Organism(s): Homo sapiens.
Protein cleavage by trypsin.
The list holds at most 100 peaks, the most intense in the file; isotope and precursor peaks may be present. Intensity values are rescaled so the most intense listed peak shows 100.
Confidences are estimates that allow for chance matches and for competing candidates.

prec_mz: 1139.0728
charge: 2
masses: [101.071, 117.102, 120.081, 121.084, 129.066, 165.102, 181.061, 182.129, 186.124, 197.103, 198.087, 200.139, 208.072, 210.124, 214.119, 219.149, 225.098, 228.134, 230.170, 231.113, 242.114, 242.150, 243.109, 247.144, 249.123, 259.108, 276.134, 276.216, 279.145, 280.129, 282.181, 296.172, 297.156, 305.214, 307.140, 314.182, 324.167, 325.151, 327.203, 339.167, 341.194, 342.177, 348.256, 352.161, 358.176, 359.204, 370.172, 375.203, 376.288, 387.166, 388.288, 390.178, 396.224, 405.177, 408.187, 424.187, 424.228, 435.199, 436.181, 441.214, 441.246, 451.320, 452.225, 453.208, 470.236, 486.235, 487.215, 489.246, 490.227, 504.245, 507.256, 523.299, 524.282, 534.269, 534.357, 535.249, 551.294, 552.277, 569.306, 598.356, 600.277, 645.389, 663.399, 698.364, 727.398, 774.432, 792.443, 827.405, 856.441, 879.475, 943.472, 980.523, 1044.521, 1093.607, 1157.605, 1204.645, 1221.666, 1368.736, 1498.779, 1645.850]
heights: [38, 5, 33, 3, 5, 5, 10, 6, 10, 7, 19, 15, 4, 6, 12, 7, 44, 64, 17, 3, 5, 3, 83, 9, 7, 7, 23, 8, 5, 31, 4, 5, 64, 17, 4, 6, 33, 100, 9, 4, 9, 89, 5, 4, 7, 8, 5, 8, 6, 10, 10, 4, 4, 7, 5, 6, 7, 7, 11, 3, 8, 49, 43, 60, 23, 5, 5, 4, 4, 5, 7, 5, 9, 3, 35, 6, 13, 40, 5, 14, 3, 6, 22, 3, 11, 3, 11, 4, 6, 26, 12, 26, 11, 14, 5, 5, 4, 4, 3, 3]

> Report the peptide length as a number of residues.
Its length is 16 residues.

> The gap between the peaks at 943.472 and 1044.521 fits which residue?
They sit 101.049 apart, and that matches threonine (T) (residue mass 101.048).

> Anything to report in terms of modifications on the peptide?
The answer is yes: oxidation on M15 and a TMTpro tag on K16.

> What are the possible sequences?
QNVQVFEFQLTSEEM[+15.9949]K[+304.2071]
Estimated confidence: 99%

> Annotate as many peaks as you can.
a1 = 101.07 | imm F = 120.08 | imm F isotope = 121.08 | int NV-CO = 186.12 | int VQ-CO = 200.14 | int NV = 214.12 | int VF-CO = 219.15 | b2-H2O = 225.10 | int VQ = 228.13 | int QL = 242.15 | b2 = 243.11 | int VF = 247.14 | int FQ = 276.13 | intact tag = 305.21 | a3 = 314.18 | b3-H2O = 324.17 | b3-NH3 = 325.15 | int VQV = 327.20 | b3 = 342.18 | int QVF = 375.20 | int EFQ-H2O = 387.17 | int EFQ = 405.18 | int FEF = 424.19 | int NVQV = 441.25 | y1 = 451.32 | b4-H2O = 452.23 | b4-NH3 = 453.21 | b4 = 470.24 | int QVFE = 504.25 | y2-CH4SO = 534.36 | b5-H2O = 551.29 | b5-NH3 = 552.28 | b5 = 569.31 | y2 = 598.36 | y3-CH4SO = 663.40 | b6-H2O = 698.36 | y3 = 727.40 | y4-CH4SO = 792.44 | b7-H2O = 827.41 | y4 = 856.44 | y5-CH4SO = 879.48 | y5 = 943.47 | y6-CH4SO = 980.52 | y6 = 1044.52 | y7-CH4SO = 1093.61 | y7 = 1157.61 | y8-CH4SO = 1221.67 | y9-CH4SO = 1368.74

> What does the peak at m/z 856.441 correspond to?
m/z 856.441 corresponds to y4, i.e. the last 4 residues (EEMK), charge 1+.

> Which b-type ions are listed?
b2, b3, b4 and b5.

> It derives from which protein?
Aldo-keto reductase family 1 member C1 (AKR1C1, Q04828), residues 279 to 294 (not unique: other genes encoding it, 1).

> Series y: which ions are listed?
y1, y2, y3, y4, y5, y6 and y7.